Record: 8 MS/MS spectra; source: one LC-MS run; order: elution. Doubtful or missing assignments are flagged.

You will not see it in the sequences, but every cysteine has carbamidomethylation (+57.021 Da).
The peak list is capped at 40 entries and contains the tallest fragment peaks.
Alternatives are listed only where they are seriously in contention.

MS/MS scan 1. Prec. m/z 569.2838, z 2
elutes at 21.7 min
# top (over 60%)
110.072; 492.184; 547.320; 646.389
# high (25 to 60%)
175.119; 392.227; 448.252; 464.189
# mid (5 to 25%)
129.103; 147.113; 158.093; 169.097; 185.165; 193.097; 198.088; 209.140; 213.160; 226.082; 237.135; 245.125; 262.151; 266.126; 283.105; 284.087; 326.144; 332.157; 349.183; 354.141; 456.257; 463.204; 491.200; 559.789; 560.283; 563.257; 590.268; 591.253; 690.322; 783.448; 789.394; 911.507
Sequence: [-17.0265]-QDGAHVVVSSR, almost certain, 99%
Calculated mass: 1136.5574 Da
Identified fragments: 175.119 -> y1; 262.151 -> y2; 349.183 -> y3; 448.252 -> y4; 547.320 -> y5; 646.389 -> y6; 783.448 -> y7; 392.227 -> y7^2; 911.507 -> y9; 456.257 -> y9^2; 284.087 -> b3; 492.184 -> b5; 591.253 -> b6; 690.322 -> b7; 789.394 -> b8; 158.093 -> y1-NH3; 245.125 -> y2-NH3; 332.157 -> y3-NH3; 464.189 -> a5; 563.257 -> a6; 560.283 -> p-H2O^2; 209.140 -> internal HV-CO; 237.135 -> internal HV; 266.126 -> internal GAH; 110.072 -> immonium H

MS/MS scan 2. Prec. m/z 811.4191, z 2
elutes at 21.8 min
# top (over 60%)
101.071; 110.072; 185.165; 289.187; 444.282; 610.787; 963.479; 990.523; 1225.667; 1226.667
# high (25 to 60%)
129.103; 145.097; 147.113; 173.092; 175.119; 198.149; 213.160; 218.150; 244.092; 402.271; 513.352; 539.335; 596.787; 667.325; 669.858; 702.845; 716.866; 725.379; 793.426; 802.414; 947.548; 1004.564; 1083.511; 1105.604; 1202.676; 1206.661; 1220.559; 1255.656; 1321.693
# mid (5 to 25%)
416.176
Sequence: TAQDTTGHSALHLAAK, almost certain, 99%
Calculated mass: 1620.8220 Da
Identified fragments: 147.113 -> y1; 218.150 -> y2; 289.187 -> y3; 402.271 -> y4; 539.335 -> y5; 947.548 -> y9; 1004.564 -> y10; 1105.604 -> y11; 1206.661 -> y12; 1321.693 -> y13; 725.379 -> y14^2; 173.092 -> b2; 416.176 -> b4; 1083.511 -> b11; 1220.559 -> b12; 610.787 -> b12^2; 667.325 -> b13^2; 702.845 -> b14^2; 129.103 -> y1-H2O; 716.866 -> y14-NH3^2; 145.097 -> a2; 802.414 -> p-H2O^2; 244.092 -> internal QD; 101.071 -> immonium Q; 110.072 -> immonium H

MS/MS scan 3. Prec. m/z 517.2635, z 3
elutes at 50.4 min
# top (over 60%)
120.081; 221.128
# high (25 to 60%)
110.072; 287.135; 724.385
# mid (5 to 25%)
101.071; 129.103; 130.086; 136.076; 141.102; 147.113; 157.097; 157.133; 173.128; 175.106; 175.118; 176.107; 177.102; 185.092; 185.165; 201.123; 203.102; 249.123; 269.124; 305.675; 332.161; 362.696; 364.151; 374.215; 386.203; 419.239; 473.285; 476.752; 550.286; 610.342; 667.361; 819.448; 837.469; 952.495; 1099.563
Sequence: TFTTFDLGGHVQAR, almost certain, 99%
Calculated mass: 1548.7685 Da
Identified fragments: 175.118 -> y1; 374.215 -> y3; 473.285 -> y4; 610.342 -> y5; 305.675 -> y5^2; 667.361 -> y6; 724.385 -> y7; 362.696 -> y7^2; 837.469 -> y8; 419.239 -> y8^2; 952.495 -> y9; 476.752 -> y9^2; 1099.563 -> y10; 550.286 -> y10^2; 249.123 -> b2; 332.161 -> b3-H2O; 221.128 -> a2; 175.106 -> internal TT-CO; 185.092 -> internal TT-H2O; 203.102 -> internal TT; 364.151 -> internal TFD; 101.071 -> immonium Q; 110.072 -> immonium H; 120.081 -> immonium F

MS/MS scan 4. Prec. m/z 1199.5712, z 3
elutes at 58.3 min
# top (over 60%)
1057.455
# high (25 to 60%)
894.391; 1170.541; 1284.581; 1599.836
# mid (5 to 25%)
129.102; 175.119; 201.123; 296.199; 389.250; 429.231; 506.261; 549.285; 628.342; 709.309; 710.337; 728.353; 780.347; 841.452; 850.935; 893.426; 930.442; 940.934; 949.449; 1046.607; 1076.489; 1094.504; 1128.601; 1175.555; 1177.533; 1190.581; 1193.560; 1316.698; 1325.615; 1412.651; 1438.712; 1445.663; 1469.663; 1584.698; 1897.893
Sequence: [+42.0106]-ALLQYADPVNAHYAKMALDGQNIYNACCTLR, more likely than not, 80% / ALLQYADPVNAHYAK[+42.0106]MALDGQNIYNACCTLR, less likely, 10%
The doubt is over which residue is modified.
Identified fragments for the leading candidate: 175.119 -> y1; 389.250 -> y3; 549.285 -> y4; 709.309 -> y5; 780.347 -> y6; 894.391 -> y7; 1057.455 -> y8; 1170.541 -> y9; 1284.581 -> y10; 1412.651 -> y11; 1469.663 -> y12; 1584.698 -> y13; 1193.560 -> p-H2O^3

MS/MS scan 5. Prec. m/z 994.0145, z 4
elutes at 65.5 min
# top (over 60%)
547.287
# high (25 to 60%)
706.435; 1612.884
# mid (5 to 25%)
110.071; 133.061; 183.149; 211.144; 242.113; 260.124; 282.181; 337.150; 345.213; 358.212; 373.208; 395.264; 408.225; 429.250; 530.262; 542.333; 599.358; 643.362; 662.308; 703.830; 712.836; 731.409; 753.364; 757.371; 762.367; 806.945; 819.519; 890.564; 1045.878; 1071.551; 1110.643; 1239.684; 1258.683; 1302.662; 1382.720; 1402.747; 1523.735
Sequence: [+43.0058]-SLYASGRTTGIVMDSGDGVTHIVPIYEGYALPHAILR, about even, 60%
Identified fragments: 706.435 -> y6; 819.519 -> y7; 890.564 -> y8; 1110.643 -> y10; 1239.684 -> y11; 1402.747 -> y12; 1612.884 -> y14; 806.945 -> y14^2; 242.113 -> internal TTG-H2O; 260.124 -> internal TTG; 282.181 -> internal ALP; 373.208 -> internal TTGI; 110.071 -> immonium H

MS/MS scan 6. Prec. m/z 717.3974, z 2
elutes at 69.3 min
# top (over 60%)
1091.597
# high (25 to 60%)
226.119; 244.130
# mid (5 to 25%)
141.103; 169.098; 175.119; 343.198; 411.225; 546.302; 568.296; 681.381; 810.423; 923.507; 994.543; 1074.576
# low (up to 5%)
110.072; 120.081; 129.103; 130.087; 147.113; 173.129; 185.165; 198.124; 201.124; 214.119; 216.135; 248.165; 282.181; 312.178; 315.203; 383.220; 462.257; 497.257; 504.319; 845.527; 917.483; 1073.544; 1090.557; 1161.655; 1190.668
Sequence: [+43.0058]-SIVPALEIANAHR, almost certain, 99%
Calculated mass: 1432.7787 Da
Identified fragments: 175.119 -> y1; 312.178 -> y2; 383.220 -> y3; 497.257 -> y4; 568.296 -> y5; 681.381 -> y6; 810.423 -> y7; 923.507 -> y8; 462.257 -> y8^2; 994.543 -> y9; 1091.597 -> y10; 546.302 -> y10^2; 1190.668 -> y11; 244.130 -> b2; 343.198 -> b3; 1074.576 -> y10-NH3; 226.119 -> b2-H2O; 216.135 -> a2; 315.203 -> a3; 141.103 -> internal PA-CO; 169.098 -> internal PA; 282.181 -> internal PAL; 411.225 -> internal PALE; 110.072 -> immonium H

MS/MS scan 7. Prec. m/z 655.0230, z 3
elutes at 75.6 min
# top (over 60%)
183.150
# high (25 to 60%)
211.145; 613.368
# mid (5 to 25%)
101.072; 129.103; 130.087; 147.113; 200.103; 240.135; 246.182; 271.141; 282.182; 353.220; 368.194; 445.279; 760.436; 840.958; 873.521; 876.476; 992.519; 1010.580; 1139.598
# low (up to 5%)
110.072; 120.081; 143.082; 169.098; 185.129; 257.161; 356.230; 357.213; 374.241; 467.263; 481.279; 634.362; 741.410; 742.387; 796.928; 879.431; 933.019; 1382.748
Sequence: PIAAQVDKEHLFPAAQVK picked at isotope +1, highly likely, 90%
Calculated mass: 1961.0734 Da
Identified fragments: 147.113 -> y1; 246.182 -> y2; 374.241 -> y3; 445.279 -> y4; 613.368 -> y6; 760.436 -> y7; 873.521 -> y8; 1010.580 -> y9; 634.362 -> y11^2; 1382.748 -> y12; 741.410 -> y13^2; 840.958 -> y15^2; 876.476 -> y16^2; 933.019 -> y17^2; 211.145 -> b2; 282.182 -> b3; 353.220 -> b4; 481.279 -> b5; 129.103 -> y1-H2O; 130.087 -> y1-NH3; 356.230 -> y3-H2O; 357.213 -> y3-NH3; 796.928 -> y14-NH3^2; 183.150 -> a2; 143.082 -> internal AA; 169.098 -> internal PA; 185.129 -> internal IA; 200.103 -> internal AQ; 240.135 -> internal PAA; 271.141 -> internal AAQ; 368.194 -> internal PAAQ; 467.263 -> internal PAAQV; 101.072 -> immonium Q; 110.072 -> immonium H; 120.081 -> immonium F

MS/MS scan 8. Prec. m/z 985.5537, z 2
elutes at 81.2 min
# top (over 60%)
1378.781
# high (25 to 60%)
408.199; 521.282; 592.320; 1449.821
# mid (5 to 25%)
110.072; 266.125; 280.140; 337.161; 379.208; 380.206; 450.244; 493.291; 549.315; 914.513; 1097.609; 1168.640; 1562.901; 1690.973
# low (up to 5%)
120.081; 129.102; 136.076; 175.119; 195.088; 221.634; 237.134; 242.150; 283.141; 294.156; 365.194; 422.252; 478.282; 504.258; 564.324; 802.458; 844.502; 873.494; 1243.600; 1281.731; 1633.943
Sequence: [+43.0058]-VHGALAPLAIPSAAAAAAAAGR, highly likely, 90%
Calculated mass: 1969.0857 Da
Identified fragments: 175.119 -> y1; 1097.609 -> y13; 1168.640 -> y14; 1281.731 -> y15; 1378.781 -> y16; 1449.821 -> y17; 1562.901 -> y18; 1633.943 -> y19; 1690.973 -> y20; 914.513 -> y21^2; 280.140 -> b2; 337.161 -> b3; 408.199 -> b4; 521.282 -> b5; 592.320 -> b6; 802.458 -> b8; 873.494 -> b9; 380.206 -> a4; 493.291 -> a5; 564.324 -> a6; 195.088 -> internal HG; 242.150 -> internal GAL; 266.125 -> internal HGA; 379.208 -> internal HGAL; 110.072 -> immonium H

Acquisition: Sample origin: Homo sapiens. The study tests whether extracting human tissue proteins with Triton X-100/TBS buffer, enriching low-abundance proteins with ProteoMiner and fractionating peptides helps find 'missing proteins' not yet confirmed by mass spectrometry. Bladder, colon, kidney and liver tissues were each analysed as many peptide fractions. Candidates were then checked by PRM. Sample details: material: liver tissue; method: LC-MS/MS, Q Exactive HF. Fragmentation mode: HCD.